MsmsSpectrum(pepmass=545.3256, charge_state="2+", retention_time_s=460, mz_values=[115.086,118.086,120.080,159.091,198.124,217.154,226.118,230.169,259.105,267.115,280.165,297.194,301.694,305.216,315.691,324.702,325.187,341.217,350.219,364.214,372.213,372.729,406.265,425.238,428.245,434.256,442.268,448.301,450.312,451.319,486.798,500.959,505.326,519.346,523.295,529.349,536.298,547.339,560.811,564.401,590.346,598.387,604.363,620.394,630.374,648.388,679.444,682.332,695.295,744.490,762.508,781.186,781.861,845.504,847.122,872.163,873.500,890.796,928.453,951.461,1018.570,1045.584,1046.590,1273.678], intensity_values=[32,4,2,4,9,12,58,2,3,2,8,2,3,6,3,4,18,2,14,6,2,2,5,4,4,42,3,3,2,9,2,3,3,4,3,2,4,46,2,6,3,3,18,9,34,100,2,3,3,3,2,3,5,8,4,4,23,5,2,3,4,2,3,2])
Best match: (+304.21)-ELTPQVV
Certainty: 90%
PTMs: a TMTpro tag on the N-terminus | Theoretical neutral mass: 1088.6402 Da | Precursor error: -3.3 ppm | Backbone bonds with an ion: 5 of 6 | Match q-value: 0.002 | Protein match: Vinculin (VCL, P18206) | Organism: Homo sapiens | Specificity: one end was not made by the enzyme | Order not fixed by the main ion series: P4-Q5
Fragment matches: 118.086 [y1 +V], 217.154 [y2 +V], 442.268 [y4 +PQ], 434.256 [b1 +(+304.21)-E], 547.339 [b2 +L], 648.388 [b3 +T], 873.500 [b5 +PQ], 425.238 [y4-NH3], 630.374 [b3-H2O], 406.265 [a1], 519.346 [a2], 620.394 [a3], 845.504 [a5], 198.124 [int. PQ-CO], 226.118 [int. PQ], 325.187 [int. PQV], 305.216 [intact tag]

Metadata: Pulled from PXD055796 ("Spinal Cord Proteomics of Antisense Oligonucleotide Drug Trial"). Source species: Homo sapiens. enzyme=trypsin. Run on Orbitrap Astral, fragmented with HCD.